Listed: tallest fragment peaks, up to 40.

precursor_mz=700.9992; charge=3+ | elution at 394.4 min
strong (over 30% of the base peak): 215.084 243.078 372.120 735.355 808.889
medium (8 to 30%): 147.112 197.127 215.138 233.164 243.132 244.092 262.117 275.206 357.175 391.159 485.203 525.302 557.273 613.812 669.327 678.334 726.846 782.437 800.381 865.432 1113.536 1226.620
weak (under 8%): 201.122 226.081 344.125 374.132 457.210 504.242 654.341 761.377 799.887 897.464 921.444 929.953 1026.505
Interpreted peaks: [(147.112, "y1"), (275.206, "y2"), (525.302, "y4"), (654.341, "y5"), (782.437, "y6"), (897.464, "y7"), (1026.505, "y8"), (1113.536, "y9"), (557.273, "y9++"), (1226.620, "y10"), (613.812, "y10++"), (678.334, "y11++"), (735.355, "y12++"), (808.889, "y13++"), (865.432, "y14++"), (929.953, "y15++"), (243.078, "b2"), (372.120, "b3"), (485.203, "b4"), (669.327, "y11-H2O++"), (726.846, "y12-NH3++"), (799.887, "y13-H2O++"), (800.381, "y13-NH3++"), (921.444, "y15-NH3++"), (215.084, "a2"), (344.125, "a3"), (457.210, "a4"), (201.122, "internal LS"), (215.138, "internal EL-CO"), (226.081, "internal NE-H2O"), (243.132, "internal EL"), (244.092, "internal NE"), (262.117, "internal FN"), (357.175, "internal NEL"), (391.159, "internal FNE"), (504.242, "internal ELFN")]
Potential peptides:
* C(pyrocam)VELFNELSEDKESYKK: 75%
* anything else: 25%
Measured neutral mass: 2099.976 Da

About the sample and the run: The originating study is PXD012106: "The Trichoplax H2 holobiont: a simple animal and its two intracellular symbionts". The material is from Trichoplax sp. H2. Proteins were subjected to digestion with trypsin. Note that the data were acquired on Q Exactive with HCD fragmentation.